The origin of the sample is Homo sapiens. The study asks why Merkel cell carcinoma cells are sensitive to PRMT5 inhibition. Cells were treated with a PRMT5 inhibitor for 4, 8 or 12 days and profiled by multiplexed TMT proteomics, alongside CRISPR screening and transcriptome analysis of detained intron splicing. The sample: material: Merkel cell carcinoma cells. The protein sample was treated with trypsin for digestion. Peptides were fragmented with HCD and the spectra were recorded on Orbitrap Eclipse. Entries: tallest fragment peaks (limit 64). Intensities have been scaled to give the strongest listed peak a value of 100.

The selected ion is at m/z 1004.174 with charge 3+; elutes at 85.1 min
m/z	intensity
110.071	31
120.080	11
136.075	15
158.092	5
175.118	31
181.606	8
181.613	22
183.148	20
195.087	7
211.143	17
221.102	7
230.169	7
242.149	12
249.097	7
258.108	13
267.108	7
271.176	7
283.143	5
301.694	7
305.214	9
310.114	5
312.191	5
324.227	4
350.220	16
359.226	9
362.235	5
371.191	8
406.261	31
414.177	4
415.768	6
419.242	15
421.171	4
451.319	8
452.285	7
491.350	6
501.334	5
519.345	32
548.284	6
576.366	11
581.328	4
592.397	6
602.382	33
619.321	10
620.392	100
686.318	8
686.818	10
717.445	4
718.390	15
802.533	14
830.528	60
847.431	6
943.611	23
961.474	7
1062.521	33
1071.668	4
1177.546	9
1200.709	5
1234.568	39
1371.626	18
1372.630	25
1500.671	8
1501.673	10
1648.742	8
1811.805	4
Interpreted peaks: 175.118 [y1], 419.242 [y3], 548.284 [y4], 619.321 [y5], 718.390 [y6], 847.431 [y7], 961.474 [y8], 1062.521 [y9], 1177.546 [y10], 1234.568 [y11], 1371.626 [y12], 686.318 [y12 2+], 1500.671 [y13], 406.261 [b1], 519.345 [b2], 620.392 [b3], 717.445 [b4], 830.528 [b5], 943.611 [b6], 1071.668 [b7], 1200.709 [b8], 158.092 [y1-NH3], 271.176 [y2-NH3], 501.334 [b2-H2O], 602.382 [b3-H2O], 491.350 [a2], 592.397 [a3], 802.533 [a5], 183.148 [int PI-CO], 195.087 [int HG], 211.143 [int PI], 242.149 [int IQ], 249.097 [int EH-H2O], 258.108 [int QE], 267.108 [int EH], 310.114 [int HGD], 312.191 [int LTP], 324.227 [int PII], 371.191 [int IQE], 414.177 [int FEH], 421.171 [int QEY], 452.285 [int PIIQ], 581.328 [int PIIQE], 110.071 [imm(H)], 120.080 [imm(F)], 136.075 [imm(Y)], 305.214 [cleaved tag], 686.818 [y12 2+ isotope], 1372.630 [y12 isotope], 1501.673 [y13 isotope]
Suggested sequence: (tmtpro)-TLTPIIQEYFEHGDTNEVAEMLR (confidence 0.99)
PTMs: a TMTpro tag on the N-terminus
Theoretical neutral mass: 3009.5078 Da
Matched intensity: 86%
Cleavages seen: 20 of 22
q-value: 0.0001
Protein: Programmed cell death protein 4 (PDCD4, Q53EL6)
Neutral mass: 3009.500 Da